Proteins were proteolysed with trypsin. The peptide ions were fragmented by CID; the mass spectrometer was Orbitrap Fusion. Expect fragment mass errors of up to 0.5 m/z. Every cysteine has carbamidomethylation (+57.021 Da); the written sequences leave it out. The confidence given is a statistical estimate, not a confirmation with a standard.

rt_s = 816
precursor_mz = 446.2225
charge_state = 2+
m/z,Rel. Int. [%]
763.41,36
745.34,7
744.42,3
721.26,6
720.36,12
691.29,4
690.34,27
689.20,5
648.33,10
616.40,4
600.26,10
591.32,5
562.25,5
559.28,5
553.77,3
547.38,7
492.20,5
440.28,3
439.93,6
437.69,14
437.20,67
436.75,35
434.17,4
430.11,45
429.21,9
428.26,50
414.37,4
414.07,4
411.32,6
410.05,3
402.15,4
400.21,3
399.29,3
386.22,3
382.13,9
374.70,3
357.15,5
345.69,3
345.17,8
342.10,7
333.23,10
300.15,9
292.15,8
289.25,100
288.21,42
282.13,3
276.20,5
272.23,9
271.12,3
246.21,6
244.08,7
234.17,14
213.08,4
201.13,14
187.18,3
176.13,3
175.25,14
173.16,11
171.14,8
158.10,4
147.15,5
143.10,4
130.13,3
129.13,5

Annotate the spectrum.
ion	m/z
y1	147.15
y2	276.20
y3	333.23
y5	547.38
y6	648.33
y7	763.41
y7^2+	382.13
b3	244.08
b4	345.17
b6	559.28
b7	616.40
b8	745.34
b5-H2O or y4-H2O	428.26
precursor-H2O^2+	437.20

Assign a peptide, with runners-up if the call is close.
GADTTIGEK [0.99]

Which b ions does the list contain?
b3, b4, b6, b7 and b8.